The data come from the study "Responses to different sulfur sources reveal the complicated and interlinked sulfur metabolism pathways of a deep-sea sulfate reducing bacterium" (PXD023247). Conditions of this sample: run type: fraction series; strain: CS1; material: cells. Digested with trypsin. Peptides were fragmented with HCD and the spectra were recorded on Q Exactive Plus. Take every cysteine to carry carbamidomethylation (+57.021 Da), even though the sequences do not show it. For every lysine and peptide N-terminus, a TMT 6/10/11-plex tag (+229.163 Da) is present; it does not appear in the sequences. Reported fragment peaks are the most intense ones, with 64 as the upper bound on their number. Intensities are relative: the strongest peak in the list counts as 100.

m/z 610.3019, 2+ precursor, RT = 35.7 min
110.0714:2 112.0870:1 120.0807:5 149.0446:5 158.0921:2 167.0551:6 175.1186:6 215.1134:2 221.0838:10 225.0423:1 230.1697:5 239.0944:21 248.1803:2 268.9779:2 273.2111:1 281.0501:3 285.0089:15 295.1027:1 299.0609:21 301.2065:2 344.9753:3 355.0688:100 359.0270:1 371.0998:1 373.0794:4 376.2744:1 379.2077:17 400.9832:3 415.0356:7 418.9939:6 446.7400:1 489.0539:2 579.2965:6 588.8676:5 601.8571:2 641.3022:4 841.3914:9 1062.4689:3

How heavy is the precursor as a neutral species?
1218.589 Da, from (m/z − 1.00728) × 2.

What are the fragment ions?
175.1186 -> y_1 +R, 379.2077 -> y_3 +FG, 641.3022 -> y_5 +FD, 301.2065 -> b_1 +A, 579.2965 -> b_3 +YD, 841.3914 -> b_5 +FD, 158.0921 -> y_1-NH3, 215.1134 -> y_2-NH3, 273.2111 -> a_1, 112.0870 -> Imm-R-NH3, 120.0807 -> Imm-F, 230.1697 -> cleaved tag

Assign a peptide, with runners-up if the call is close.
AYDFDFGR (98%)

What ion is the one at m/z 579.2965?
The peak at m/z 579.2965 belongs to b_3, i.e. the first 3 residues (AYD), charge 1+.